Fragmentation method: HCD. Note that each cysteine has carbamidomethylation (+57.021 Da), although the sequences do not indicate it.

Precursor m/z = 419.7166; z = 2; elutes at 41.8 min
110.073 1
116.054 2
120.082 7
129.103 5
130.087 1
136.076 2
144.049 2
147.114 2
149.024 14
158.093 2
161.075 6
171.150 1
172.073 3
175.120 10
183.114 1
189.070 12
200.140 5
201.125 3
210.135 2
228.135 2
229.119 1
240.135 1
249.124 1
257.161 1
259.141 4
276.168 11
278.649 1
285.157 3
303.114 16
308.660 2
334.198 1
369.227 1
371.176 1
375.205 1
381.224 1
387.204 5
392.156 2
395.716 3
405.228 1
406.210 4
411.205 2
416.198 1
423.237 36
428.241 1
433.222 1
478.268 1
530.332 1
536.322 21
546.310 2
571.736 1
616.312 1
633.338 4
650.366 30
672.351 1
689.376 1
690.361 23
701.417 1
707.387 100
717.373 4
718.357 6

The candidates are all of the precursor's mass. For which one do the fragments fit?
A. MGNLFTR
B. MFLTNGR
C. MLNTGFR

A fits best. Matched ions (b and y): 9 for A, 2 for B and 2 for C.

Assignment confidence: very strong
Identified fragments:
mz,ion
120.082,imm(F)
158.093,y1-NH3
161.075,a2
172.073,internal GN
175.120,y1
189.070,b2
200.140,internal NL-CO
228.135,internal NL
249.124,internal FT
259.141,y2-NH3
276.168,y2
285.157,internal GNL
303.114,b3
375.205,internal NLF
405.228,y3-H2O
406.210,y3-NH3
411.205,p-NH3(2+)
416.198,b4
423.237,y3
536.322,y4
633.338,y5-NH3
650.366,y5
689.376,y6-H2O
690.361,y6-NH3
707.387,y6